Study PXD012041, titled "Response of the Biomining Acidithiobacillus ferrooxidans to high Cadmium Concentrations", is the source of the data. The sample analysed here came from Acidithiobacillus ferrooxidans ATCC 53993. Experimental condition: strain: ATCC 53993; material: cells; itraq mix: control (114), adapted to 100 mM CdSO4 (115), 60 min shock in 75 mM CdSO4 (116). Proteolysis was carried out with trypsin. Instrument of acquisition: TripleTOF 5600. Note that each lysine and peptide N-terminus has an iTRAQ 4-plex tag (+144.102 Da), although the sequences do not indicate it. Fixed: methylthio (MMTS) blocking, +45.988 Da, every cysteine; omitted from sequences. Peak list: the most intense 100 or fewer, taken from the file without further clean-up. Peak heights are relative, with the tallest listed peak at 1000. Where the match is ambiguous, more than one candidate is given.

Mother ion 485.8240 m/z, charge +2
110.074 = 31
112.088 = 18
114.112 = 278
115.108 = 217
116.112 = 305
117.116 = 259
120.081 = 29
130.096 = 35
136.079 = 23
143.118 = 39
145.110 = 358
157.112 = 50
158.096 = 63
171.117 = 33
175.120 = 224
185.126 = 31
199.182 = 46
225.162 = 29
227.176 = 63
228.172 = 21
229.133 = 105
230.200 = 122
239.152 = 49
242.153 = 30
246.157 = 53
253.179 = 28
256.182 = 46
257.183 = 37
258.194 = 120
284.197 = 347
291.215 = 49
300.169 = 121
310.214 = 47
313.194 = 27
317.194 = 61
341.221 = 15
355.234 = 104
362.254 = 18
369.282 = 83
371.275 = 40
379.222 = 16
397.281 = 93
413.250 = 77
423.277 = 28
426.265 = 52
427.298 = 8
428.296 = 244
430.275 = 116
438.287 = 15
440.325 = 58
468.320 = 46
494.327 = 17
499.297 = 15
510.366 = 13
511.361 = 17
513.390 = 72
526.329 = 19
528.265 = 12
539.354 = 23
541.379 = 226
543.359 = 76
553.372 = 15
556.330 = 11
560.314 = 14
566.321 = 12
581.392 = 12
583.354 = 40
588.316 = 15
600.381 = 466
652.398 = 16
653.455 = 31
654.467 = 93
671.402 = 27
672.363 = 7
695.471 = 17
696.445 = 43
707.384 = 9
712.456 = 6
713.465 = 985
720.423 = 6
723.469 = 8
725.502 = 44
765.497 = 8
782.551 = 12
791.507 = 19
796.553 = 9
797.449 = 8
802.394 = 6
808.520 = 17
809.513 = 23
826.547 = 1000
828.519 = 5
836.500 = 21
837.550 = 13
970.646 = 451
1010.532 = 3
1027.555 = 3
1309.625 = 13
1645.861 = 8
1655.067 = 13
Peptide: ILGILAAR
Assignment confidence: 0.99
Modified residues: only the fixed ones | Elemental formula: C42[13C]3H83N12[15N]O10 | Precursor error: -12.6 ppm | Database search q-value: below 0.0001 | Observed mass: 969.633 Da
Ions assigned:
| m/z | ion |
|---|---|
| 112.088 | Imm-R-NH3 |
| 114.112 | reporter |
| 115.108 | reporter |
| 116.112 | reporter |
| 117.116 | reporter |
| 145.110 | cleaved tag |
| 175.120 | y1 |
| 185.126 | internal LA |
| 227.176 | internal IL |
| 229.133 | y2-NH3 |
| 230.200 | a1 |
| 246.157 | y2 |
| 258.194 | b1 |
| 284.197 | internal LGI |
| 300.169 | y3-NH3 |
| 317.194 | y3 |
| 355.234 | internal GILA |
| 371.275 | b2 |
| 397.281 | internal LGIL |
| 413.250 | y4-NH3 |
| 428.296 | b3 |
| 430.275 | y4 |
| 513.390 | a4 |
| 526.329 | y5-NH3 |
| 541.379 | b4 |
| 543.359 | y5 |
| 583.354 | y6-NH3 |
| 600.381 | y6 |
| 654.467 | b5 |
| 696.445 | y7-NH3 |
| 713.465 | y7 |
| 725.502 | b6 |
| 796.553 | b7 |
| 970.646 | prec |